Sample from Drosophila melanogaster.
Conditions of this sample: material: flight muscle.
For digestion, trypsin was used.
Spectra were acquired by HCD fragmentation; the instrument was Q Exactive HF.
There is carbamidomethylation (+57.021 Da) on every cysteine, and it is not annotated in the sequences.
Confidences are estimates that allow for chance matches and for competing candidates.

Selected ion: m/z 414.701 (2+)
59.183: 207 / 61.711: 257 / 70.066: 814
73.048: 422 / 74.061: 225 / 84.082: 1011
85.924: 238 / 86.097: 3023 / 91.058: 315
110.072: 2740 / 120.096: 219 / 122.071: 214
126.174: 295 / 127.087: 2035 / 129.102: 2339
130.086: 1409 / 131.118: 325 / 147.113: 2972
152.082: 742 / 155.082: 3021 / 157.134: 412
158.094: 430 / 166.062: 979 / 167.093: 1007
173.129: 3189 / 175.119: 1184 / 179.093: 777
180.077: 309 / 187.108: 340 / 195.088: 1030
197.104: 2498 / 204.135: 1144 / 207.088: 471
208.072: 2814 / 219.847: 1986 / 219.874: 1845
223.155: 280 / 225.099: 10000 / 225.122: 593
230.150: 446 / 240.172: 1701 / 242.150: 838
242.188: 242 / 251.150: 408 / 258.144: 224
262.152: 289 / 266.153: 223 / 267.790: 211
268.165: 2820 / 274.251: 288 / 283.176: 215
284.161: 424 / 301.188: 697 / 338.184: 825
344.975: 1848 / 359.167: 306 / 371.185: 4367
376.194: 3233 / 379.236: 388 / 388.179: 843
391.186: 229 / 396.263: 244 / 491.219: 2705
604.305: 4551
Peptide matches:
1. SHLDNSR [near certain, 99%]
Mods: none
Formula: C32H53N13O13
Calculated monoisotopic mass: 827.3886 Da
Bonds covered: 6 of 6
Protein: 26S proteasome non-ATPase regulatory subunit 2 (Rpn1, Q9VW54)
Residues: 347-353
Peak labels:
  86.097 imm(L/I)
  110.072 imm(H)
  158.094 y1-17
  175.119 y1
  197.104 a2
  207.088 b2-18
  223.155 internal HL-28
  225.099 b2
  251.150 internal HL
  262.152 y2
  338.184 b3
  359.167 y3-17
  371.185 y6^2
  376.194 y3
  491.219 y4
  604.305 y5